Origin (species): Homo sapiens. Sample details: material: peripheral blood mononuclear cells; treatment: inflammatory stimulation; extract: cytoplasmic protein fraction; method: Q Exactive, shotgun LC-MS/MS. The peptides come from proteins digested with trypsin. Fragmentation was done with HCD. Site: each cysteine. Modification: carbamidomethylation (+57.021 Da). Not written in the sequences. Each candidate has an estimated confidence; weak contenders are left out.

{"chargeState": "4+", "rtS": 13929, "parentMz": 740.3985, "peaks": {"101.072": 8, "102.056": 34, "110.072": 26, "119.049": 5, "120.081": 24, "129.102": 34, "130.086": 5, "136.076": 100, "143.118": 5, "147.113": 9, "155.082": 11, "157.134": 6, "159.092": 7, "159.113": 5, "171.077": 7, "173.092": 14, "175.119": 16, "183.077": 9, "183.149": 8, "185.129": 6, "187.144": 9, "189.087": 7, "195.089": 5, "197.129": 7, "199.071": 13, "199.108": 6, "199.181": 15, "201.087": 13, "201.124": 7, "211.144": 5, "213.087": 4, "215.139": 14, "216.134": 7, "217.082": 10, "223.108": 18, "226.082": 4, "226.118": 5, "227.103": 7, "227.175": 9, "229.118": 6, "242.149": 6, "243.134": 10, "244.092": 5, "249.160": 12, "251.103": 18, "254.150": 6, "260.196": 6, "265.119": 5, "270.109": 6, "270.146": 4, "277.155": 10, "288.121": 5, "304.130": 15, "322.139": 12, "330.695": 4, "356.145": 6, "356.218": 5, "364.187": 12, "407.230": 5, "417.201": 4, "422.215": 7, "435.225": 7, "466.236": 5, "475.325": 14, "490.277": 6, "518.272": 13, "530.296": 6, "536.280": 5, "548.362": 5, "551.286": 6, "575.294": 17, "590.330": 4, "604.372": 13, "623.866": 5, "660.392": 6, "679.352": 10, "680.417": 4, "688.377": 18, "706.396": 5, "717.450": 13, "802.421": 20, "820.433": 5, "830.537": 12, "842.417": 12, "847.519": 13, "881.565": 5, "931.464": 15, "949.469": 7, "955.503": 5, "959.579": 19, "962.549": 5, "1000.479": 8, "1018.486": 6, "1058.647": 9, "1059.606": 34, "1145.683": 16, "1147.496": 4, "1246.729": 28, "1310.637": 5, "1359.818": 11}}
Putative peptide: EAVVHGLNESEASYLITSVELLESKLK, near certain, 99%
Modified residues: none | Calculated monoisotopic mass: 2957.5597 Da | Mass error: +1.7 ppm | Bonds covered: 16 of 26 | From protein: Long-chain-fatty-acid--CoA ligase 4 (ACSL4, O60488) | Position in protein: 187-213 | Species: Homo sapiens | Neutral mass: 2957.565 Da
Ions assigned:
a_1: 102.056
imm. H: 110.072
y_1-H2O: 129.102
y_1-NH3: 130.086
imm. Y: 136.076
y_1: 147.113
y_4 3+: 159.113
TS-H2O internal: 171.077
a_2: 173.092
b_2-H2O: 183.077
IT-CO internal: 187.144
TS internal: 189.087
HG internal: 195.089
IT-H2O internal: 197.129
ES-H2O internal: 199.071
LI-CO internal: 199.181
b_2: 201.087
VE-CO internal: 201.124
IT internal: 215.139
SK internal: 216.134
ES internal: 217.082
SY-CO internal: 223.108
NE-H2O internal: 226.082
LI internal: 227.175
VE internal: 229.118
EL internal: 243.134
NE internal: 244.092
YL-CO internal: 249.160
SY internal: 251.103
y_2: 260.196
SEA-H2O internal: 270.109
YL internal: 277.155
SEA internal: 288.121
ASY-H2O internal: 304.130
ASY internal: 322.139
ELL internal: 356.218
SYL internal: 364.187
TSVE internal: 417.201
HGLN internal: 422.215
ASYL internal: 435.225
b_9-H2O 2+: 466.236
y_4: 475.325
b_5-H2O: 518.272
b_5: 536.280
b_6-H2O: 575.294
y_5: 604.372
y_11 2+: 623.866
y_12 2+: 680.417
b_7-H2O: 688.377
b_7: 706.396
y_6: 717.450
b_8-H2O: 802.421
b_8: 820.433
y_7: 830.537
b_9-H2O: 931.464
b_9: 949.469
y_8: 959.579
b_10-H2O: 1018.486
y_9: 1058.647
y_10: 1145.683
y_11: 1246.729
y_12: 1359.818